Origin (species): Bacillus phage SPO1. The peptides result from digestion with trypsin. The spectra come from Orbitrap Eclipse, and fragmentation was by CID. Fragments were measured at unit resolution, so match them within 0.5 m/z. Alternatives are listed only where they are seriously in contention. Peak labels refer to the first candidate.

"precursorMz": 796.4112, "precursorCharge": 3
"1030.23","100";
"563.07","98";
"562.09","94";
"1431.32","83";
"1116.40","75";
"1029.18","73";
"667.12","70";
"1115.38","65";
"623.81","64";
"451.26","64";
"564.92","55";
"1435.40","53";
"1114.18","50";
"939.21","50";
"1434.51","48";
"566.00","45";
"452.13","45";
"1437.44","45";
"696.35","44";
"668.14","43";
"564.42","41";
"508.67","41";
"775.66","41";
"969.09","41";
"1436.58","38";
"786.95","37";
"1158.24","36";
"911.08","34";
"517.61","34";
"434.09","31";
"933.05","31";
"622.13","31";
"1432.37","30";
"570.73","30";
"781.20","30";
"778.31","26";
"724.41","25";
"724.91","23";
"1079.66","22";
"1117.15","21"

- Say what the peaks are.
  451.26 = y1, 667.12 = y3, 724.41 = y11^2, 622.13 = b3, 939.21 = b6, 570.73 = b8^2, 911.08 = b15^2, 969.09 = b16^2, 933.05 = y15^2 or y5

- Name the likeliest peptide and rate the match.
  1. (+304.21)-FAVTTDNSGGVTEHTDK(+304.21) (99%)

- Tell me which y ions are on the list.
  y1, y3 and y11.